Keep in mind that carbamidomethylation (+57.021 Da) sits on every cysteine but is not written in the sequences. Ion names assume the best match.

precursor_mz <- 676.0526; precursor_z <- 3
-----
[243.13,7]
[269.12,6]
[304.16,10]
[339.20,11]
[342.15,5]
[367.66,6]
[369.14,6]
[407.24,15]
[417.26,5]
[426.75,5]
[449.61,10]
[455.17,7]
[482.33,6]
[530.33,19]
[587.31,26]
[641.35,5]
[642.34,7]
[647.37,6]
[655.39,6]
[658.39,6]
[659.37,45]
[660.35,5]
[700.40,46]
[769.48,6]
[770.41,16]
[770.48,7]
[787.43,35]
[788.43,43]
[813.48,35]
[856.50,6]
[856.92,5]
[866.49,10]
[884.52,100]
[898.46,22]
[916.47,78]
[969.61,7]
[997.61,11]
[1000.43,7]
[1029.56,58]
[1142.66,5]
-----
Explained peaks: {"304.16": "y2", "407.24": "b8^2", "530.33": "y4", "587.31": "b6", "641.35": "y5-H2O", "642.34": "y5-NH3", "659.37": "y5", "700.40": "b7", "770.41": "y6-NH3", "787.43": "y6", "813.48": "b8", "866.49": "b9-H2O", "884.52": "b9", "898.46": "y7-H2O", "916.47": "y7", "969.61": "a10", "997.61": "b10", "1029.56": "y8", "1142.66": "y9"}
Possible identities:
#1 KTSQAALLALLEQELIER, 0.99
PTMs: none
Elemental formula: C89H156N24O29
Calculated monoisotopic mass: 2025.1470 Da
Precursor error: -5.4 ppm
Bonds covered: 10 of 17
From protein: Serine/threonine-protein phosphatase 4 regulatory subunit 1 (Ppp4r1, Q8K2V1)
Precursor neutral mass: 2025.136 Da
Order not fixed by the main ion series: K1-A6, E17-R18

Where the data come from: Origin (species): Mus musculus. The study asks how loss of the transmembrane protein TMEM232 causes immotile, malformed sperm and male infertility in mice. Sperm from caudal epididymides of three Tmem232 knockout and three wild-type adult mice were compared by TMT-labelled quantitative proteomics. Recorded for this sample: material: sperm from caudal epididymis; time: 8 weeks old; multiplexed genotypes: Tmem232 knockout and wild type. Protease: trypsin. For these measurements the instrument was timsTOF Pro. The peak lists were processed by MaxQuant, which moves fragments of known charge to their 1+ m/z.